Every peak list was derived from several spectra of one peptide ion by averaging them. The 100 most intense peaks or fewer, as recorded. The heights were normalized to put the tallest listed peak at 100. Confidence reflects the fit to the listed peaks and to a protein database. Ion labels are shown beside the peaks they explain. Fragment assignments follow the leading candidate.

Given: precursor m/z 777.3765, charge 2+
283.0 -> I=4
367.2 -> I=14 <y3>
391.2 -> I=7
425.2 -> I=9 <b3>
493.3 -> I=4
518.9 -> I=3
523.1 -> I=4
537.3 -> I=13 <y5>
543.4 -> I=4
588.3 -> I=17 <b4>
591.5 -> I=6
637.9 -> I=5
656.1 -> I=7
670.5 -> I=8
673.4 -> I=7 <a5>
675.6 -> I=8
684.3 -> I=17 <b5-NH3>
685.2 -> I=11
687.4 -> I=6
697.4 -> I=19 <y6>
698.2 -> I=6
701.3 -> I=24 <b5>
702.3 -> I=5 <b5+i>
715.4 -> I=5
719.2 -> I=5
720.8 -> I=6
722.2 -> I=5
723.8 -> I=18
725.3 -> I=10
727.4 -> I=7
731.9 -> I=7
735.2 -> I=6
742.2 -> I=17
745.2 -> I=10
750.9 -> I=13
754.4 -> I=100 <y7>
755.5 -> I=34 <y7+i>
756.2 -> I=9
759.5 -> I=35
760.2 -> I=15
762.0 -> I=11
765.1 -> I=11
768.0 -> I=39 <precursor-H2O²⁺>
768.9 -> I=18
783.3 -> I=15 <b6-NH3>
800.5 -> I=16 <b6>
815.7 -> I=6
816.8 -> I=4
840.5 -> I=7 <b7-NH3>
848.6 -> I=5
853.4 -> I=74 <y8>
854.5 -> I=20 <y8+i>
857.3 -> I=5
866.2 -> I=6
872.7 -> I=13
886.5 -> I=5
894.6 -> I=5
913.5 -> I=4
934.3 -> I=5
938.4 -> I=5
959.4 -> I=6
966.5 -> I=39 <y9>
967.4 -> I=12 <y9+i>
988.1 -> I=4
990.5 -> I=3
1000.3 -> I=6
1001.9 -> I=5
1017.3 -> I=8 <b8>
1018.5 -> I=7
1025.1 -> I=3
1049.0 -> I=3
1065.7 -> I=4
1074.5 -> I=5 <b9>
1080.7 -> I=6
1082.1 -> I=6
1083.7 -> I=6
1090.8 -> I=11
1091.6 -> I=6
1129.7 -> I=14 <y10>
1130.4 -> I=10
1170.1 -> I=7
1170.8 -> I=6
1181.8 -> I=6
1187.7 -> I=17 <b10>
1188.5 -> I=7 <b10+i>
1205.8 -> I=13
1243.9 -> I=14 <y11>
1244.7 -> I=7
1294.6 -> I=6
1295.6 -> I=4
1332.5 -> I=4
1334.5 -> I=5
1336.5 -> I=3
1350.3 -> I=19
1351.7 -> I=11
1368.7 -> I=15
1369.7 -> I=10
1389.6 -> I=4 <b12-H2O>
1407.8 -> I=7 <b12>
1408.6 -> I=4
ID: YFNYIVGC[Carbamidomethyl]GLYGK - 99%
PTMs: carbamidomethylation on C8
Formula: C74H104N16O19S
Source protein: Probable octanoyltransferase (SPAC4F10.05c, O36017)
Position in protein: 175-187
Residues whose order the peaks leave open: Y1-F2, Y11-G12

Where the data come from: Species sampled: Schizosaccharomyces pombe. The method of fragmentation was CID. Fragment m/z values are accurate only to about 0.5.